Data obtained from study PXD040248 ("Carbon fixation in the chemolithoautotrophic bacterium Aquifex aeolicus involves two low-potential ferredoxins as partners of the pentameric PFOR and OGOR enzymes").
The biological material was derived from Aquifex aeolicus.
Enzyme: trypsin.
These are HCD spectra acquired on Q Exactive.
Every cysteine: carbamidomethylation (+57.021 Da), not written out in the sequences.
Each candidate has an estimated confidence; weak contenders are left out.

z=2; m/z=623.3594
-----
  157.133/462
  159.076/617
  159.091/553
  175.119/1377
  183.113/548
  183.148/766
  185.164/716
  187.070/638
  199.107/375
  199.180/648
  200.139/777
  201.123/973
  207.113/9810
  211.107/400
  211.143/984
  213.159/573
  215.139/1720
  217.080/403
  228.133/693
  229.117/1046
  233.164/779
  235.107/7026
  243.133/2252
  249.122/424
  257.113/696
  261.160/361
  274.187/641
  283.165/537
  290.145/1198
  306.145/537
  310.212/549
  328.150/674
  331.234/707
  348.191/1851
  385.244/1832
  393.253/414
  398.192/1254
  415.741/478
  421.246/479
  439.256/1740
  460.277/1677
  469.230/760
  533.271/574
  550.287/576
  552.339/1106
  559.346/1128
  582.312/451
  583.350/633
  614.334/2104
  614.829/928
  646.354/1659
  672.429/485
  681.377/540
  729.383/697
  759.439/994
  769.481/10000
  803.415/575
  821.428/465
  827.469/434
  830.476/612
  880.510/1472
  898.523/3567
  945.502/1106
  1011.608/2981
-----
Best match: SFIEPLVELAK
Probability: 99%
Modified residues: none
Formula: C59H96N12O17
Protein match: Large ribosomal subunit protein bL17 (rplQ, O66482)
Position in protein: 46-56
Marked peaks: 183.148: int. PL-CO; 185.164: int. LV-CO; 200.139: y2-H2O+; 201.123: y2-NH3+; 207.113: a2+; 211.107: int. VE-H2O; 211.143: int. PL; 213.159: int. LV; 215.139: int. IE-CO; 229.117: int. VE; 233.164: int. FI-CO; 235.107: b2+; 243.133: int. IE; 261.160: int. FI; 310.212: int. PLV; 331.234: y3+; 348.191: b3+; 385.244: y7++; 439.256: int. EPLV; 460.277: y4+; 552.339: int. PLVEL; 559.346: y5+; 672.429: y6+; 769.481: y7+; 880.510: y8-H2O+; 898.523: y8+; 1011.608: y9+